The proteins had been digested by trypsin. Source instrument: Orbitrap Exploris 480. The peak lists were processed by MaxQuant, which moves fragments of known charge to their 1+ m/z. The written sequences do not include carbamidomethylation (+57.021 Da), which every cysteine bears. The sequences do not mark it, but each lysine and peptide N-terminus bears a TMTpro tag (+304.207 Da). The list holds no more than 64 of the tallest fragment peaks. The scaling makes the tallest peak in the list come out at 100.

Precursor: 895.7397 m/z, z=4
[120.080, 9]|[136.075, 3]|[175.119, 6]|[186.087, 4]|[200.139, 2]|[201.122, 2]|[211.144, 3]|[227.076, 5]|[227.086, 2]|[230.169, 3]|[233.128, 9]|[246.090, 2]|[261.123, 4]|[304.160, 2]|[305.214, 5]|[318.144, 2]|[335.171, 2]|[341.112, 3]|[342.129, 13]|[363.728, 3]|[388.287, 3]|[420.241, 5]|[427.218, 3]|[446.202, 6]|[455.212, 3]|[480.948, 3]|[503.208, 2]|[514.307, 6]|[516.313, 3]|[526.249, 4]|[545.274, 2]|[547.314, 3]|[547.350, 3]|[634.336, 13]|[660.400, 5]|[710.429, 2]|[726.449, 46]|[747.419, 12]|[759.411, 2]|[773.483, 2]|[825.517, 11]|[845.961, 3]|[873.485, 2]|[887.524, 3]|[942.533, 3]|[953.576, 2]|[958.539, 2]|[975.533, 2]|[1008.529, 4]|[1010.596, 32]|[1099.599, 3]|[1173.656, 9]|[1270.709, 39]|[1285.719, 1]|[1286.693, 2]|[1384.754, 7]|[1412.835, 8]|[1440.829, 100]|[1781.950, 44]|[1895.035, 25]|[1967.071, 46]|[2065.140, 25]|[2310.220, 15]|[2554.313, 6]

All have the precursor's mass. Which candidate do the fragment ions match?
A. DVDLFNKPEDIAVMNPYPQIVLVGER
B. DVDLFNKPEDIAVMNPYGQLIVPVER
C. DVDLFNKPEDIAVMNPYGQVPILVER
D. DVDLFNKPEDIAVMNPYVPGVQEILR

C - DVDLFNKPEDIAVMNPYGQVPILVER. b and y ions matched to peaks: 16 for A, 18 for B, 20 for C and 15 for D.

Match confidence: 99%
Peak annotations:
ion	m/z
y1	175.12
y2	304.16
y4	516.31
y6	726.45
y6^2+	363.73
y7	825.52
y8	953.58
y9	1010.60
y10	1173.66
y11	1270.71
y12	1384.75
b1	420.24
b3	634.34
b4	747.42
b6	1008.53
b7	1440.83
b10	1781.95
b11	1895.04
b13	2065.14
b15	2310.22
a7	1412.84
GQ internal	186.09
PI internal	211.14
PY-CO internal	233.13
MN internal	246.09
PY internal	261.12
PYG internal	318.14
PED internal	342.13
PYGQ internal	446.20
PEDI internal	455.21
PEDIA internal	526.25
PYGQV internal	545.27
NK internal	547.35
imm. F	120.08
imm. Y	136.08
tag ion	305.21